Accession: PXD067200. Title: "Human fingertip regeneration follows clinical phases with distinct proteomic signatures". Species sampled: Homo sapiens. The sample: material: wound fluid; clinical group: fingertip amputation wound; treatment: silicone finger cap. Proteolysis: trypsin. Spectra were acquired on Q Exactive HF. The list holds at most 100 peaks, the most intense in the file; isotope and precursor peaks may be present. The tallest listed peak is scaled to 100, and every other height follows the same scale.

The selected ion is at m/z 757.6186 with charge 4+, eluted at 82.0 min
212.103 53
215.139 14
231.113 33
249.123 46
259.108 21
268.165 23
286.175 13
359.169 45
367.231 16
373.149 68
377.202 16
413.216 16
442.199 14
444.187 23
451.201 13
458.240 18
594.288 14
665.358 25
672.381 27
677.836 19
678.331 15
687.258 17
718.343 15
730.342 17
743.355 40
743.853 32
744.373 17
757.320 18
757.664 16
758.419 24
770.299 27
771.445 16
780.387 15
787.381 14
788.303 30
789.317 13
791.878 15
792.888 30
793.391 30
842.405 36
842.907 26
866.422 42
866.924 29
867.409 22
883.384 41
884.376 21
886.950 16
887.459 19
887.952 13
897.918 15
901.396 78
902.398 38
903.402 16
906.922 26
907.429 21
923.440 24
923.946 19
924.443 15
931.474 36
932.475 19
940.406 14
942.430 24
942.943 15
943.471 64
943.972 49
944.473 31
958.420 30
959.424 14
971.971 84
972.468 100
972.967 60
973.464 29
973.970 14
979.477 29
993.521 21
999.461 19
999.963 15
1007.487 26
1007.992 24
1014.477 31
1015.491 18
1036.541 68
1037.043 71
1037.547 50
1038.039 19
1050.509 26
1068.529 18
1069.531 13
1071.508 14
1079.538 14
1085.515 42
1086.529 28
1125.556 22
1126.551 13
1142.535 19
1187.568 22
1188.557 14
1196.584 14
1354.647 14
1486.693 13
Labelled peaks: 268.165 int(ATL-H2O) | 286.175 int(ATL) | 359.169 int(PNF) | 442.199 b9-H2O^2 | 451.201 b9^2 | 458.240 int(PNFV) | 672.381 y6 | 677.836 y12^2 | 687.258 b7 | 743.355 y13^2 | 743.853 y13^2+i | 770.299 b8-H2O | 771.445 y7 | 788.303 b8 | 792.888 y14^2 | 793.391 y14^2+i | 866.422 y15^2 | 866.924 y15^2+i | 883.384 b9-H2O | 901.396 b9 | 902.398 b9+i | 903.402 b9+2i | 923.440 y16^2 | 923.946 y16^2+i | 924.443 y16^2+2i | 931.474 y8 | 932.475 y8+i | 942.943 b19-H2O^2 | 971.971 y17^2 | 972.468 y17^2+i | 972.967 y17^2+2i | 973.464 y17^2+3i | 1007.487 y18^2 | 1007.992 y18^2+i | 1014.477 b10 | 1085.515 b11 | 1125.556 y9 | 1126.551 y9+i | 1196.584 y10 | 1354.647 y12
ID: GGHFC(+57.02)GATLIAPNFVMSAAH(+57.02)C(+57.02)VANVNVR - more likely than not; or GGHFC(+57.02)GATLIAPNFVM(+57.02)SAAHC(+57.02)VANVNVR - less likely
Precursor neutral mass: 3026.445 Da